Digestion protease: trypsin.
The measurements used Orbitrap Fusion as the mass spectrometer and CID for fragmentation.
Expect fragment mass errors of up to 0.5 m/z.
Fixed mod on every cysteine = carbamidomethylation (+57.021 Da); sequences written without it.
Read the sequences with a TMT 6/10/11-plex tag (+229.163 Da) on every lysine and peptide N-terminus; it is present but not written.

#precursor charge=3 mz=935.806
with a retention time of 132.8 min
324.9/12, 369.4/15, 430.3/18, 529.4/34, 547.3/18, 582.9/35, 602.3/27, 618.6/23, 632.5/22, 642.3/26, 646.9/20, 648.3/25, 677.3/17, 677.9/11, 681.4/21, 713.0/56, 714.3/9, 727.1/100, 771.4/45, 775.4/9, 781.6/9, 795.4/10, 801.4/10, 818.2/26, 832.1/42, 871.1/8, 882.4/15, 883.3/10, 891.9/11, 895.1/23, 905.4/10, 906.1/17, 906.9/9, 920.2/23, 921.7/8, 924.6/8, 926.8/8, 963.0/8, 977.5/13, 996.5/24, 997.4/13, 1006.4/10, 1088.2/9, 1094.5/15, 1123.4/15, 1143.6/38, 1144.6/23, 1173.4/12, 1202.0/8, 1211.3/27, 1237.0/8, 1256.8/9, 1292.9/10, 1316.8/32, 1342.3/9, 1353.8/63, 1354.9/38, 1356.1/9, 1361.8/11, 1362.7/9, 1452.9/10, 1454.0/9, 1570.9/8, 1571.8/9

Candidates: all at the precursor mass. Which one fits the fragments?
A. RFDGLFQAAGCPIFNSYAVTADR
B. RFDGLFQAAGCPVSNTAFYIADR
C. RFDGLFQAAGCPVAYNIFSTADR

Answer: A
Matching b and y ions: 24 for A, 15 for B and 15 for C.

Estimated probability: 0.99
Ion assignments: 324.9 b(3)++ | 547.3 b(7)++ | 582.9 b(8)++ | 618.6 b(9)++ | 632.5 y(6) | 646.9 b(10)++ | 648.3 b(3) | 727.1 b(11)++ | 775.4 b(12)++ | 795.4 y(7) | 801.4 b(5)-NH3 | 832.1 b(13)++ | 882.4 y(8) | 883.3 y(8) iso1 | 905.4 b(14)++ | 996.5 y(9) | 997.4 y(9) iso1 | 1006.4 b(16)++ | 1123.4 b(18)++ | 1143.6 y(10) | 1144.6 y(10) iso1 | 1256.8 y(11) | 1292.9 b(10) | 1353.8 y(12) | 1354.9 y(12) iso1 | 1452.9 b(11) | 1454.0 b(11) iso1 | 1570.9 y(14) | 1571.8 y(14) iso1